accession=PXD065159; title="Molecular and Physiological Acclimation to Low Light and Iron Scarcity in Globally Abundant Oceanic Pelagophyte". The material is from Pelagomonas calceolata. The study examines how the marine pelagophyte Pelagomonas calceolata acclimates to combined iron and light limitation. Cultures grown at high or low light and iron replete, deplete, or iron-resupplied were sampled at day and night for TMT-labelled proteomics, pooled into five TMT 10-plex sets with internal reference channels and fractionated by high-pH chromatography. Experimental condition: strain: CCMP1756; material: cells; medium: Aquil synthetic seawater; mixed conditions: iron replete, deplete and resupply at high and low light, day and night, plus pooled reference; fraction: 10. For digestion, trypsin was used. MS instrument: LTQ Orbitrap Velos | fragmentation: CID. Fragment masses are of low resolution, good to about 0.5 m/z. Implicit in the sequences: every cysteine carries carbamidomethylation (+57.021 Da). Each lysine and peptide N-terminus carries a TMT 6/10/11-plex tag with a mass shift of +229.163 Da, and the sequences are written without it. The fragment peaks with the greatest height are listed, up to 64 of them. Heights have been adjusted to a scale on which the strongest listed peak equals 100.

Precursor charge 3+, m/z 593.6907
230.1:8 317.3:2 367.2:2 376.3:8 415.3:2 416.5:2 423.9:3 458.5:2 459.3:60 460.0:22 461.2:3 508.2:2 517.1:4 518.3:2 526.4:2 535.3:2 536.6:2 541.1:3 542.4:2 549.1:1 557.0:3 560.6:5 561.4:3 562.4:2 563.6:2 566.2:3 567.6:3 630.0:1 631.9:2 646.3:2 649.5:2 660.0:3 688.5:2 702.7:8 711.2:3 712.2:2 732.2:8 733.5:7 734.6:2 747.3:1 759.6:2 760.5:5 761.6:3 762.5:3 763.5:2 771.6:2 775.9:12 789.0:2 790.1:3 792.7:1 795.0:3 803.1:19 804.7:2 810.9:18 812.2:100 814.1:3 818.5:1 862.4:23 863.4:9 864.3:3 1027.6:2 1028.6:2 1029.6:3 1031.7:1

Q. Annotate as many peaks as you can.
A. 376.3 = y1; 459.3 = y4^2; 567.6 = y6^2; 646.3 = b5; 660.0 = y8^2; 702.7 = b10^2; 732.2 = y10^2; 733.5 = y2; 734.6 = y2 13C; 862.4 = b7; 863.4 = b7 13C

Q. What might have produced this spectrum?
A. SGSGQTDALKK, 99%

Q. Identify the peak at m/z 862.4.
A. Ion: b7. m/z: 862.4. Corresponds to the first 7 residues (SGSGQTD), charge 1+.

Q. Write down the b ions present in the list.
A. b5, b7 and b10.

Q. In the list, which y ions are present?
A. y1, y2, y4, y6, y8 and y10.